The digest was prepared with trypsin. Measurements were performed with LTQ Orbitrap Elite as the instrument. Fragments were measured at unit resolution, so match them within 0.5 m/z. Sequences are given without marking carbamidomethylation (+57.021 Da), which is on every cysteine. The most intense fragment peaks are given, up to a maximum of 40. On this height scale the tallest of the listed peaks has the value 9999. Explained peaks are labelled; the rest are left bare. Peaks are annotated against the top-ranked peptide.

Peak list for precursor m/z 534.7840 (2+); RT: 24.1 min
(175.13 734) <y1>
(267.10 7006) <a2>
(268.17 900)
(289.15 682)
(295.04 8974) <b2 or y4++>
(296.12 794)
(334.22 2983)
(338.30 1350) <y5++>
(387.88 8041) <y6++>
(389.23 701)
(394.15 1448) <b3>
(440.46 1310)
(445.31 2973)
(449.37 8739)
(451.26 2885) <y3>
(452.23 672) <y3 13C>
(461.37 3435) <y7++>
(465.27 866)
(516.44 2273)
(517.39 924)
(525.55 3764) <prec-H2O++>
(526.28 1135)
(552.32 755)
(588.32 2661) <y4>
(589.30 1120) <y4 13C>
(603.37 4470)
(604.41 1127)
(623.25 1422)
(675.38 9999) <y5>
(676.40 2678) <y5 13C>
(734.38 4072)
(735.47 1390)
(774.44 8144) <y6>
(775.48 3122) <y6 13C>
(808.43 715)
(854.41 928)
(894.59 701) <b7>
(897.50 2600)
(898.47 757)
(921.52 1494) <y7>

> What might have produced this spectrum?
1) FFVSHYIR (confidence 99%)

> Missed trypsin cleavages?
No missed sites.